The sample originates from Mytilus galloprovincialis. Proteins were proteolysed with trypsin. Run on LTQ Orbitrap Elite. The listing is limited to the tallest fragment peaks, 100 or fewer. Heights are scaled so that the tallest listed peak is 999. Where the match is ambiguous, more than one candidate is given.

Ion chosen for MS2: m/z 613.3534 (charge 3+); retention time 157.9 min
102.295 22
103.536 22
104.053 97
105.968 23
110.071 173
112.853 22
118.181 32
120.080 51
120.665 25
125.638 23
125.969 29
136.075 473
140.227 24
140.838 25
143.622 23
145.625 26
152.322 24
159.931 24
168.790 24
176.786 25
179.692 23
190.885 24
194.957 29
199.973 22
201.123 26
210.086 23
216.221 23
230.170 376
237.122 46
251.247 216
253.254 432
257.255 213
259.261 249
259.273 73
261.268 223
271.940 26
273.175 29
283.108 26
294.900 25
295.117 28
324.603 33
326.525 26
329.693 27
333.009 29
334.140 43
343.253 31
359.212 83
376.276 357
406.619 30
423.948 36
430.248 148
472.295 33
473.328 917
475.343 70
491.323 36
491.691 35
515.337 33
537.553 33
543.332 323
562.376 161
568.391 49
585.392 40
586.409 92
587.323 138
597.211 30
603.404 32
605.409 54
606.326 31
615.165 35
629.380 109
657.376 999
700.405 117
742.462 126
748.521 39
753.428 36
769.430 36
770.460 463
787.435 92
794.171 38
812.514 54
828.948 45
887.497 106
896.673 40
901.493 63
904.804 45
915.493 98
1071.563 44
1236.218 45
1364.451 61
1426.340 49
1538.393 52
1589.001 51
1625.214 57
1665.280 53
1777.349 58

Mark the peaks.
376.276 y1
473.328 y2
586.409 y3
359.212 b1
430.248 b2
543.332 b3
657.376 b4
770.460 b5
901.493 b6
753.428 b5-NH3
1071.563 b8-H2O
515.337 a3
629.380 a4
742.462 a5
104.053 M immonium
136.075 Y immonium
230.170 intact tag

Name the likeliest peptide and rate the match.
1. (tmt)-EALNLMSTYLPK(tmt)	0.99